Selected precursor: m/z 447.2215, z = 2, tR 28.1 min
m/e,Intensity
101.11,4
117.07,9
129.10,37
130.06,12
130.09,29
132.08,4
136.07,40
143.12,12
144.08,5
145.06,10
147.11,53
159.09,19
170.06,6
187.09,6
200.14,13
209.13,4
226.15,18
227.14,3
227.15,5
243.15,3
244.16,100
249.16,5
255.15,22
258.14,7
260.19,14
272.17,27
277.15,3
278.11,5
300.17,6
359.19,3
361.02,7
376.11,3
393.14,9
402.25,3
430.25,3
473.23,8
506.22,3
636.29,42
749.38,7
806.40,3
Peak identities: 101.11: imm. K, 117.07: a2, 129.10: y1-H2O, 130.09: y1-NH3, 136.07: imm. Y, 145.06: b2, 147.11: y1, 226.15: y2-H2O, 227.14: y2-NH3, 244.16: y2, 249.16: int IY-CO, 258.14: b3, 277.15: int IY, 278.11: int YN, 359.19: y3, 393.14: int YND, 473.23: y4, 506.22: int IYND, 636.29: y5, 749.38: y6, 806.40: y7
Best hit: SGIYNDPK (confident)
Modified residues: none
Calculated mass: 892.4290 Da
Bond coverage: 7 of 7
Observed mass: 892.428 Da
Stretches of unproven order: none

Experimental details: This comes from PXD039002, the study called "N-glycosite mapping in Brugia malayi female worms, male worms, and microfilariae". Sample organism: Brugia malayi. Enzyme: trypsin. Fragment spectra were generated by HCD and measured on Q Exactive.